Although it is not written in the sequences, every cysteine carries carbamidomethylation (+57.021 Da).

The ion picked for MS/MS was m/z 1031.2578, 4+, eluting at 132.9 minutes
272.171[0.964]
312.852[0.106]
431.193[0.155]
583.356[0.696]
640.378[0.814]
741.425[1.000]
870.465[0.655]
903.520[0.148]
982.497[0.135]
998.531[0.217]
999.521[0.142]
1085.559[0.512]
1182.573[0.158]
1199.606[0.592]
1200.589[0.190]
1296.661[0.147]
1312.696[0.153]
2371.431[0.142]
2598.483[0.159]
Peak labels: 272.17 (y(2)) | 431.19 (b(4)-NH3) | 583.36 (y(5)) | 640.38 (y(6)) | 741.43 (y(7)) | 870.47 (y(8)) | 998.53 (y(9)) | 1085.56 (y(10)) | 1182.57 (y(11)-NH3) | 1199.61 (y(11)) | 1312.70 (y(12))
Proposed sequence: QVYGLNFGSKEDANVFASAMMHALEVLNSQETGPTLPR
Assignment confidence: 0.60
Next best: something unlisted - 0.40

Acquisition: The sample originates from Homo sapiens. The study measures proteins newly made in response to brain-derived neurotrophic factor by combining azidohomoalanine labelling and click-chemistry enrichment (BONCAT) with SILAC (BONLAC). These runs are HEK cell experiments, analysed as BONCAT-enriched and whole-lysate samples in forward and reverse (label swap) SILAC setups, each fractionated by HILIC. Proteolytic enzyme: trypsin. For these spectra the fragmentation method was HCD.